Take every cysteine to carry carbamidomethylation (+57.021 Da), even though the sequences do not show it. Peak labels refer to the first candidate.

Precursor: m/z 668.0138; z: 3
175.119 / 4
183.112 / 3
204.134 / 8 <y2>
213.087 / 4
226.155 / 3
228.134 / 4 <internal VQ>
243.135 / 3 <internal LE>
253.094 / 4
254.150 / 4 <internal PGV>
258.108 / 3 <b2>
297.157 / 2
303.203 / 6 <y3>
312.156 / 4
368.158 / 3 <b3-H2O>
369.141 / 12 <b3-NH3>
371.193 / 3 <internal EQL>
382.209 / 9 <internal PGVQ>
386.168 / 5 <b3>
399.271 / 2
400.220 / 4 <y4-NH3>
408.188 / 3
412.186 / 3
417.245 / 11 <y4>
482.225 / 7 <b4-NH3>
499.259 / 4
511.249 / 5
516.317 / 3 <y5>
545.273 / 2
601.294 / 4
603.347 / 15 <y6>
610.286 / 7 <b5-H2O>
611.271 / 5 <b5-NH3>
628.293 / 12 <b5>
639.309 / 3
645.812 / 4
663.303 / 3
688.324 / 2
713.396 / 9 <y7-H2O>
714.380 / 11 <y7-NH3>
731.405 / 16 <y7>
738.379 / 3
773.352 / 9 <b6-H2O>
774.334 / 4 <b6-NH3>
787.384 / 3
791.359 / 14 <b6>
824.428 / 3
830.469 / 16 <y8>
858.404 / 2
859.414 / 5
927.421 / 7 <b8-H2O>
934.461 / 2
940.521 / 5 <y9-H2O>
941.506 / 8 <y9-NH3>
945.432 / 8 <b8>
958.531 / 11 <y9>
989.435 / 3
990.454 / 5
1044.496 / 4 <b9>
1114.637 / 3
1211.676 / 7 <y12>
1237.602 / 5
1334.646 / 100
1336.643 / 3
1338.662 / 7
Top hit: QEQLEYPGVQVQSVNVGK
Reliability: confident
PTMs: none | Formula: C87H140N24O30 | Matched intensity: 55% | Backbone bonds with an ion: 13 of 17 | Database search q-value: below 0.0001 | Source protein: Hemocyanin/hexamerin middle domain-containing protein (g.40483, A0A1B6FND4)

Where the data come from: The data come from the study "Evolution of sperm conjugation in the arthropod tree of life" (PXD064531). The protease used was trypsin. Run on Orbitrap Fusion Lumos.